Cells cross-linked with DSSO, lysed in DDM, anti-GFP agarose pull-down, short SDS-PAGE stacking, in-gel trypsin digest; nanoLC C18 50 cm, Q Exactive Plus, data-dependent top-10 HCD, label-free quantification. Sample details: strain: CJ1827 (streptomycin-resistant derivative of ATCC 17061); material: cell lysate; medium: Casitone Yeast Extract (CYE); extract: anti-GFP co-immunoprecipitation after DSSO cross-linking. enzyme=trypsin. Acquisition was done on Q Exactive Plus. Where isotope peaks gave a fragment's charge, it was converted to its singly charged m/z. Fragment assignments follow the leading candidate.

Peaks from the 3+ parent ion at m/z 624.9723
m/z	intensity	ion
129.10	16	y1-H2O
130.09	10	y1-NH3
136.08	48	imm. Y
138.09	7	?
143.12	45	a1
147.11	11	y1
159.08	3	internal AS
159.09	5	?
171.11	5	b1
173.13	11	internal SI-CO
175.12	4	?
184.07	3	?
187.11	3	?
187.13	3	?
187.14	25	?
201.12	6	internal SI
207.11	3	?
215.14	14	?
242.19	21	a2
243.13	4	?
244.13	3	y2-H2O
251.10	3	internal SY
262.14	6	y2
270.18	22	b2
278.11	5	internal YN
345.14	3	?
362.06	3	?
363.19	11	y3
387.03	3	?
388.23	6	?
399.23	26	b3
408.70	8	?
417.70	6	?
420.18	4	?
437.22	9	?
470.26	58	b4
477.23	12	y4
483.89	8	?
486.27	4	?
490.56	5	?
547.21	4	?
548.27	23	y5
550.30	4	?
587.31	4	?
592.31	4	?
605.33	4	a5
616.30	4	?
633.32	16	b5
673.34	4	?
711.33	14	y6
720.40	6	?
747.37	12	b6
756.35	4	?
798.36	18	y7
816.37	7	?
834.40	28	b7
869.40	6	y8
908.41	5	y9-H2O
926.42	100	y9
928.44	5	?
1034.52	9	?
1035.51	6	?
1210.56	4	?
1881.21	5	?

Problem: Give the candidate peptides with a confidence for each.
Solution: {"(+57.02)-IVEAYNSIGASYANTDK": "90%"}

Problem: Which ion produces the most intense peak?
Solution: m/z 926.42: y9, the last 9 residues (GASYANTDK), charge 1+.

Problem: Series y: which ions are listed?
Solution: y1, y2, y3, y4, y5, y6, y7, y8 and y9.